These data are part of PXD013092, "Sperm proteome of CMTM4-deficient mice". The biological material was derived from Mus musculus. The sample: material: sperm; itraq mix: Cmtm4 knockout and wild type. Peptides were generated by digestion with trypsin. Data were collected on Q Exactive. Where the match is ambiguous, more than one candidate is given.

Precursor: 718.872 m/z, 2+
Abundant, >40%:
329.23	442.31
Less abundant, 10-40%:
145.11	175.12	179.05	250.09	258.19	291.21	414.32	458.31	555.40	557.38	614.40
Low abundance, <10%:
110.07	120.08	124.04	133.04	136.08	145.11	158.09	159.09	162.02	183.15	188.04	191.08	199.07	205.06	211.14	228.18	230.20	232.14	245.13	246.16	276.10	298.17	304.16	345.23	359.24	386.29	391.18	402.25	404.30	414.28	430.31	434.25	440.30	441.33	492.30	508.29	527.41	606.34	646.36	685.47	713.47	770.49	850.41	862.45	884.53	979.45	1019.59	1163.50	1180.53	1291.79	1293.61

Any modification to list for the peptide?
Yes, it is modified: an iTRAQ 4-plex tag on the N-terminus, oxidation on M11 and carbamidomethylation on C13.

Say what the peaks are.
179.05 [y1+ +C[+57.0215]] | 250.09 [y2+ +A] | 258.19 [b1+ +[+144.1021]-I] | 359.24 [b2+ +T] | 458.31 [b3+ +V] | 557.38 [b4+ +V] | 614.40 [b5+ +G] | 713.47 [b6+ +V] | 770.49 [b7+ +G] | 884.53 [b8+ +N] | 440.30 [b3-H2O+] | 230.20 [a1+] | 430.31 [a3+] | 685.47 [a6+] | 276.10 [internal-GM[+15.9949]A] | 133.04 [immonium C(cam)] | 145.11 [intact tag]

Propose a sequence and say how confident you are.
[+144.1021]-ITVVGVGNVGM[+15.9949]AC[+57.0215] - 99%

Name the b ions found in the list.
b1, b2, b3, b4, b5, b6, b7 and b8.

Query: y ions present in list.
y1 and y2.

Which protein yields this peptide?
L-lactate dehydrogenase C chain (Ldhc, P00342), residues 23 to 35.